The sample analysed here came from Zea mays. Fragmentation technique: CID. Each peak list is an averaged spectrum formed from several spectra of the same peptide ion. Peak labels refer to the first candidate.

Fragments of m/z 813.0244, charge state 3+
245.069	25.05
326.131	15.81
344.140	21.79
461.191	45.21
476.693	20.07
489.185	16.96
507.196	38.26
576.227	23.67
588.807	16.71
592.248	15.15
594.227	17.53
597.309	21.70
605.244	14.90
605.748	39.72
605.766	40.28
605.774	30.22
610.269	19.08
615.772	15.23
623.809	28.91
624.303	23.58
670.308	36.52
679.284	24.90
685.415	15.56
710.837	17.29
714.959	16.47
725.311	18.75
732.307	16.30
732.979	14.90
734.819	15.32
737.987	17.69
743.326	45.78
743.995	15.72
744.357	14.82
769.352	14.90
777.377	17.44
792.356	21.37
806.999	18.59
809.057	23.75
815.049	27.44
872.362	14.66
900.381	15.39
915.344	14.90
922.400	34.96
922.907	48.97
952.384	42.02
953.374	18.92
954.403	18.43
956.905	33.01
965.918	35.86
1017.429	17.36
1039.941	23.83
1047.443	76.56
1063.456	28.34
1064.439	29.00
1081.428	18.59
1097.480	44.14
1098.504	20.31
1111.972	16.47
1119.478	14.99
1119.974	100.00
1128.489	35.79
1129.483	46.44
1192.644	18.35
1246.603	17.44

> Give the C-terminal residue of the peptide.
Tyrosine (Y).

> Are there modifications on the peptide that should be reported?
Yes, the peptide has carbamidomethylation on C13 and carbamidomethylation on C17.

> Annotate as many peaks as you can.
y4: 592.25
y5 +S: 679.28
y6 +L: 792.36
y7 +C[Carbamidomethyl]: 952.38
y7 2+: 476.69
y8 +E: 1081.43
y9 2+ +Q: 605.24
y14 2+: 922.40
y15 2+ +S: 965.92
y16 2+ +Y: 1047.44
b2 +ED: 245.07
b3 +V: 344.14
b4 +Y: 507.20
b5 +S: 594.23
b12 2+: 743.33
b18 2+: 1128.49
y15-H2O 2+: 956.91
b3-H2O: 326.13
b4-H2O: 489.19
b5-H2O: 576.23
b10-H2O 2+: 605.77
b12-NH3 2+: 734.82
b18-H2O 2+: 1119.48
b18-NH3 2+: 1119.97
parent-H2O 3+: 807.00
y14 2+ M+1: 922.91
y7 M+1: 953.37

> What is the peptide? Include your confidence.
EDVYSPHTWLQEC[Carbamidomethyl]LSHC[Carbamidomethyl]LY
Assignment confidence: 99%
Runners-up: none in contention

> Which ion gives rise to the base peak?
Peak m/z 1119.974 -> b18-NH3 2+: the first 18 residues (EDVYSPHTWLQECLSHCL), charge 2+ after loss of ammonia.

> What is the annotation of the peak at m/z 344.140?
Identity of m/z 344.140: b3 - the first 3 residues (EDV), charge 1+.

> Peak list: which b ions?
b2, b3, b4, b5, b12 and b18.

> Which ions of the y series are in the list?
y4, y5, y6, y7, y8, y9, y14, y15 and y16.